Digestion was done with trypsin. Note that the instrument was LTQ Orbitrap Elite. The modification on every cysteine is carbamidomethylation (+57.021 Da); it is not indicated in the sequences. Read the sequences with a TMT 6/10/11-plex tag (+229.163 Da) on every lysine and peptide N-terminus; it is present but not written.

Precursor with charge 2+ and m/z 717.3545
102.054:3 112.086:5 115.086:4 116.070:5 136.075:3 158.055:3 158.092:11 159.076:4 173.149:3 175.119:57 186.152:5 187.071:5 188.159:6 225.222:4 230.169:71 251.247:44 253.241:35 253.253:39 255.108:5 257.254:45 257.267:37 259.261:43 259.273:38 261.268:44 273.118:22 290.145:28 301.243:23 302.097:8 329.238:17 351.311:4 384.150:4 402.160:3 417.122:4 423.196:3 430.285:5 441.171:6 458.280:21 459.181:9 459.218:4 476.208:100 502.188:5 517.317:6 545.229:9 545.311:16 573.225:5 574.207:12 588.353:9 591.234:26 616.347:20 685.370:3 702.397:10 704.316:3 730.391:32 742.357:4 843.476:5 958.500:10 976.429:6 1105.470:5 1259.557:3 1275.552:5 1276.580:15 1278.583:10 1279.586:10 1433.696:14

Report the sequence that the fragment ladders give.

Precursor record: m/z 717.3545 | charge 2+ | neutral mass 1432.694 Da.

y ladder, read from the C-terminal end, beginning with water plus a proton (19.018):
y1 175.119: +156.101 = R
y2 290.145: +115.026 = D
y? 476.208: +186.063 = tentatively W, or A + D, or E + G, order unknown
y? 591.234: +115.026 = a mass that would fit D
y? 704.316: +113.082 = L/I
y? 976.429: +272.113 = an unassigned stretch
y? 1105.470: +129.041 = E
Last y -> MH+ (whole peptide): 328.23 = V with the terminal +229.16

In the b series, reading runs from the N-terminus and begins at a proton (1.007):
b1 329.238: +328.231 = V with the terminal +229.16
b2 458.280: +129.042 = E
b3 545.311: +87.031 = S
b4 616.347: +71.036 = A
b5 730.391: +114.044 = N
b6 843.476: +113.085 = L/I
b7 958.500: +115.024 = a mass that would fit D

The steps fix VESANL[115.024][186.063]DR, where a mass stands for residues that they leave open. Each L may be isoleucine.

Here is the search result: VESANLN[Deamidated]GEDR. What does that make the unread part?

- N[Deamidated]: calculated 115.027, observed 115.024
- GE: calculated 186.064, observed 186.063
Its calculated mass is 1432.700 Da, and the precursor gives 1432.694.

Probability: 99%
Assigned peaks: [(175.119, "y1+"), (290.145, "y2+"), (476.208, "y4+"), (591.234, "y5+"), (704.316, "y6+"), (976.429, "y9+"), (1105.470, "y10+"), (329.238, "b1+"), (458.280, "b2+"), (545.311, "b3+"), (616.347, "b4+"), (730.391, "b5+"), (843.476, "b6+"), (958.500, "b7+"), (158.092, "y1-NH3+"), (273.118, "y2-NH3+"), (402.160, "y3-NH3+"), (459.181, "y4-NH3+"), (573.225, "y5-H2O+"), (574.207, "y5-NH3+"), (301.243, "a1+"), (430.285, "a2+"), (517.317, "a3+"), (588.353, "a4+"), (702.397, "a5+"), (1433.696, "precursor+"), (159.076, "int. SA"), (187.071, "int. GE"), (302.097, "int. N[Deamidated]GE"), (417.122, "int. N[Deamidated]GED"), (102.054, "immonium E"), (112.086, "immonium R-NH3"), (230.169, "tag ion")]